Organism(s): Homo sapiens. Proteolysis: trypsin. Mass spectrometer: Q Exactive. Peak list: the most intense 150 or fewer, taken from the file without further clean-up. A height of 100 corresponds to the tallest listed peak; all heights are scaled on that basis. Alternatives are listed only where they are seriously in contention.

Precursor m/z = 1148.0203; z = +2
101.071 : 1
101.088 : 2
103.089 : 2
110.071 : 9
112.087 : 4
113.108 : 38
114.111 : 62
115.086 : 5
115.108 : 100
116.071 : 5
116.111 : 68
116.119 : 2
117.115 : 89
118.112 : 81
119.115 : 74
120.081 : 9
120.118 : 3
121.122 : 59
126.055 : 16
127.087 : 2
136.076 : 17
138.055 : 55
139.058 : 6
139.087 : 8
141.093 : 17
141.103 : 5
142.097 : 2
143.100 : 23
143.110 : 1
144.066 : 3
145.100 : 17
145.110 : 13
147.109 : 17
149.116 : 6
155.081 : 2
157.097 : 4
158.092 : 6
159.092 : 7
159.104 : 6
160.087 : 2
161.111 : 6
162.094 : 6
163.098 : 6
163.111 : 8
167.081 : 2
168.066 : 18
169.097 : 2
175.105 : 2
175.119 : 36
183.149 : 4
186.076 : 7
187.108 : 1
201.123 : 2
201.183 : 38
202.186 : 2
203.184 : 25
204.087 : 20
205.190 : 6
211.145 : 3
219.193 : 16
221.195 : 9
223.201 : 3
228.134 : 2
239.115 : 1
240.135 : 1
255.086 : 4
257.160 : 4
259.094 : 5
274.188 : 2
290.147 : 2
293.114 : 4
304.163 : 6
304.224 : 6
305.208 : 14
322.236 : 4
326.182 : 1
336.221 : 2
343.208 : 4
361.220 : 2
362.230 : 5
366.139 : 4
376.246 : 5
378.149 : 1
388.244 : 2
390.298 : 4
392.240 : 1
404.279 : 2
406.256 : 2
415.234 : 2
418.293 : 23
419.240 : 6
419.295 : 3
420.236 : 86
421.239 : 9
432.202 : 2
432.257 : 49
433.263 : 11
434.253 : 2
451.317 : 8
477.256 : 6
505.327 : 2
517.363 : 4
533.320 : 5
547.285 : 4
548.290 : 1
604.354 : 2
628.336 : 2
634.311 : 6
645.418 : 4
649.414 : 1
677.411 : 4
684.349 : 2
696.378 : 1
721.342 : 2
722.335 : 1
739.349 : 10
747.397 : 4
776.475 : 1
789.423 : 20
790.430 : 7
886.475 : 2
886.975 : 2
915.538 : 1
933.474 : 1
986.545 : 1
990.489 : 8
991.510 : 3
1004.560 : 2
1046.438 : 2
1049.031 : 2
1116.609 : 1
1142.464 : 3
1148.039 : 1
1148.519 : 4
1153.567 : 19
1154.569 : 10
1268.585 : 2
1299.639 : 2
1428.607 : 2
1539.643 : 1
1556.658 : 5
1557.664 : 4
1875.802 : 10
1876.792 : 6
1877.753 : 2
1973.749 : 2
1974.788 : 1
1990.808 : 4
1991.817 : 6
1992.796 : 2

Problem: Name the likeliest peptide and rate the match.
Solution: (+304.21)-N(+0.98)GFDQC(+57.02)DYGWLSDASVR
Probability correct: 0.99
Other candidates: none in contention

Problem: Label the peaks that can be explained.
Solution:
m/z 175.119: y1
m/z 274.188: y2
m/z 361.220: y3
m/z 432.257: y4
m/z 547.285: y5
m/z 634.311: y6
m/z 747.397: y7
m/z 933.474: y8
m/z 990.489: y9
m/z 1153.567: y10
m/z 1268.585: y11
m/z 1428.607: y12
m/z 1556.658: y13
m/z 1875.802: y16
m/z 420.236: b1
m/z 477.256: b2
m/z 739.349: b4
m/z 1142.464: b7
m/z 158.092: y1-17
m/z 257.160: y2-17
m/z 343.208: y3-18
m/z 415.234: y4-17
m/z 1539.643: y13-17
m/z 721.342: b4-18
m/z 722.335: b4-17
m/z 392.240: a1
m/z 101.071: immonium Q
m/z 112.087: immonium R-17
m/z 136.076: immonium Y
m/z 159.092: immonium W
m/z 113.108: reporter
m/z 114.111: reporter
m/z 115.108: reporter
m/z 116.111: reporter
m/z 116.119: reporter
m/z 117.115: reporter
m/z 118.112: reporter
m/z 119.115: reporter
m/z 120.118: reporter
m/z 121.122: reporter
m/z 421.239: b1+i
m/z 433.263: y4+i
m/z 548.290: y5+i
m/z 1154.569: y10+i
m/z 1557.664: y13+i
m/z 1876.792: y16+i

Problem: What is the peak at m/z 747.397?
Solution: You are looking at y7 at m/z 747.397, which corresponds to the last 7 residues (LSDASVR), charge 1+.

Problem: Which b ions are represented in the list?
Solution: b1, b2, b4 and b7.